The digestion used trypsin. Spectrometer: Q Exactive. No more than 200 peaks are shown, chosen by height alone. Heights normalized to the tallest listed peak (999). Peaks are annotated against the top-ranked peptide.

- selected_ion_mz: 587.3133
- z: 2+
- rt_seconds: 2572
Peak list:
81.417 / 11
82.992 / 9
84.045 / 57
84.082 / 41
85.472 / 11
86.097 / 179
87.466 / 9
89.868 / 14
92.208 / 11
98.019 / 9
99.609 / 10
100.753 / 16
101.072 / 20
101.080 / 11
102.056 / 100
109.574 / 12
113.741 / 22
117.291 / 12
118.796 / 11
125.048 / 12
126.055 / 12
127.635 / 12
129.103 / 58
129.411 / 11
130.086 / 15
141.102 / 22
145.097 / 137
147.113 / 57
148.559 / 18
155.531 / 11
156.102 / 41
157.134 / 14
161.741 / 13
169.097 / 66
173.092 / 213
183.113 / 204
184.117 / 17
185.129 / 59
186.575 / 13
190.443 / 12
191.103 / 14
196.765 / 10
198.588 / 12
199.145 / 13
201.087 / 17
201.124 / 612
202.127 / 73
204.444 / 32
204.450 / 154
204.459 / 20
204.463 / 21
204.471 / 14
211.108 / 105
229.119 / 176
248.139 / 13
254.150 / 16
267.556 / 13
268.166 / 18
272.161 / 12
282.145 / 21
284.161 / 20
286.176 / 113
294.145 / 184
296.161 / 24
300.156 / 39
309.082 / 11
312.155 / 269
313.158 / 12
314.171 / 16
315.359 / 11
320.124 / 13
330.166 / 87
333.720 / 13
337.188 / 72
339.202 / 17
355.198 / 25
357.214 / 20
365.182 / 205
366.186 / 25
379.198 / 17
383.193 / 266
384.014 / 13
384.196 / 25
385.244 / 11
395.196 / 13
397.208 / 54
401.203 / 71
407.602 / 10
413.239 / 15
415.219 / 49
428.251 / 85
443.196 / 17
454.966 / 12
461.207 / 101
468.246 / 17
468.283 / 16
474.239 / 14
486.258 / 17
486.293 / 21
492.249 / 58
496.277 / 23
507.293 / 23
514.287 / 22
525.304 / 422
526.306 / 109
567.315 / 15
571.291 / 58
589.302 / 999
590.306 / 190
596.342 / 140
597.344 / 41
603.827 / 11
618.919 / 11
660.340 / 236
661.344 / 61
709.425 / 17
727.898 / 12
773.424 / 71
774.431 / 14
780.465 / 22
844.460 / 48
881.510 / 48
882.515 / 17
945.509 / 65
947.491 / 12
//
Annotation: 147.113 is y1, 294.145 is y2, 395.196 is y3, 492.249 is y4, 589.302 is y5, 660.340 is y6, 773.424 is y7, 844.460 is y8, 945.509 is y9, 229.119 is b2, 330.166 is b3, 401.203 is b4, 514.287 is b5, 129.103 is y1-H2O, 130.086 is y1-NH3, 428.251 is y4-CH4SO, 474.239 is y4-H2O, 525.304 is y5-CH4SO, 571.291 is y5-H2O, 596.342 is y6-CH4SO, 709.425 is y7-CH4SO, 780.465 is y8-CH4SO, 881.510 is y9-CH4SO, 211.108 is b2-H2O, 312.155 is b3-H2O, 383.193 is b4-H2O, 496.277 is b5-H2O, 567.315 is b6-H2O, 102.056 is a1, 201.124 is a2, 486.293 is a5, 141.102 is internal-AP-CO, 145.097 is internal-TA-CO, 157.134 is internal-AL-CO, 169.097 is internal-AP, 173.092 is internal-TA, 185.129 is internal-AL, 254.150 is internal-VTA-H2O, 268.166 is internal-TAL-H2O, 272.161 is internal-VTA, 286.176 is internal-TAL, 296.161 is internal-PPT, 357.214 is internal-TALA, 385.244 is internal-VTAL, 443.196 is internal-PPTM[+15.9949], 84.045 is imm E-H2O, 84.082 is imm K-NH3, 86.097 is imm L/I, 202.127 is a2 M+1, 313.158 is b3-H2O M+1, 384.196 is b4-H2O M+1, 526.306 is y5-CH4SO M+1, 590.306 is y5 M+1, 597.344 is y6-CH4SO M+1, 661.344 is y6 M+1, 774.431 is y7 M+1, 882.515 is y9-CH4SO M+1
Putative peptide: EVTALAPPTM[+15.9949]K (prob. 99%)
Elemental formula: C51H88N12O17S
Matched intensity: 77%
Bond coverage: 9 of 10
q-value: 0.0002
Observed mass: 1172.612 Da